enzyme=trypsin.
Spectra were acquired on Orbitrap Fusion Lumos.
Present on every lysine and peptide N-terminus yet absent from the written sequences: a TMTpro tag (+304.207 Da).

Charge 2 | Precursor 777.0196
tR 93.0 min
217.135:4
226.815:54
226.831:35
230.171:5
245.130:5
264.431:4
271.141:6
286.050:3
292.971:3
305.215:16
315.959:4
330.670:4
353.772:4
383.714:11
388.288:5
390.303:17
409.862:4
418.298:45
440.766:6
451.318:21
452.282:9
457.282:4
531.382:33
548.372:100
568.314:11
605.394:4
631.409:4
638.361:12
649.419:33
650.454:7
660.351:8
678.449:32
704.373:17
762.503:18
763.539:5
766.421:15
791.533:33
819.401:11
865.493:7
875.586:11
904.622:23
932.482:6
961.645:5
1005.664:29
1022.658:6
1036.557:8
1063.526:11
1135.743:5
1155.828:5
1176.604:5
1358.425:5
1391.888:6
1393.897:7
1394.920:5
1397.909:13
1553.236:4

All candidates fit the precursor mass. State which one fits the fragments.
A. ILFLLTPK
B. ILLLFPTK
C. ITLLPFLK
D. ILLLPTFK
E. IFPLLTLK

Answer: A

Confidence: almost certain, 99%
Ion assignments:
m/z 305.215: cleaved tag
m/z 390.303: a1
m/z 418.298: b1
m/z 451.318: y1
m/z 531.382: b2
m/z 548.372: y2
m/z 631.409: y3-18
m/z 649.419: y3
m/z 650.454: a3
m/z 678.449: b3
m/z 762.503: y4
m/z 763.539: a4
m/z 791.533: b4
m/z 875.586: y5
m/z 904.622: b5
m/z 1005.664: b6
m/z 1022.658: y6
m/z 1135.743: y7